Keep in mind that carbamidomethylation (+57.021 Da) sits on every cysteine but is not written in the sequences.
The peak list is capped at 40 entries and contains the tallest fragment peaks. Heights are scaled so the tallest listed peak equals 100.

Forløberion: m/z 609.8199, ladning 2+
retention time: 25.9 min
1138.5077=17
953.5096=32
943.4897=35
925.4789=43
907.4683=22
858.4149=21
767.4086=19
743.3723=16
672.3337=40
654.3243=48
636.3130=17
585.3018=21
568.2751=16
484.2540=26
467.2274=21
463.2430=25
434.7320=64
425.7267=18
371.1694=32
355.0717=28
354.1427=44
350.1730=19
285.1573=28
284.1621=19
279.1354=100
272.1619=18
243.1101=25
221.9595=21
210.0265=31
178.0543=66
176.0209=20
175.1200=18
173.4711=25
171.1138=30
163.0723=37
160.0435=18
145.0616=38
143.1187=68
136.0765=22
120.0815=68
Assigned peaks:
- y2+, 163.07
- b2+, 243.11
- b3+, 371.17
- b4+, 484.25
- b5+, 585.30
- b6+, 672.33
- b9+, 943.49
- y2-H2O+, 145.06
- b3-NH3+, 354.14
- b4-NH3+, 467.23
- b5-NH3+, 568.28
- b6-H2O+, 654.32
- b7-H2O+, 767.41
- b9-H2O+, 925.48
- internal ITG, 272.16
Proposed peptides:
1) QNQITSITGIGS | confident, 99%
PTMs: none
Molecular formula: C50H87N15O20
Explained intensity: 36%
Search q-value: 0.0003
From protein: Beta-ketoacyl-[acyl-carrier-protein] synthase III (fabH, Q1PYH3)
Protein positions: 10-21
Taxon: Kuenenia stuttgartiensis
Observed mass: 1217.625 Da
Stretches of unproven order: Q1-N2, I7-G9, G11-S12

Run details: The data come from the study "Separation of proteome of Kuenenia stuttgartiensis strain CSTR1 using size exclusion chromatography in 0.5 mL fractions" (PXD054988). Species: Candidatus Kuenenia stuttgartensis. Recorded for this sample: run type: fraction series; strain: CSTR1; material: cell extract; extract: size exclusion fraction F17 (0.5 mL); fraction: F17. Protein digestion was performed with trypsin. Acquisition: HCD on Orbitrap Fusion.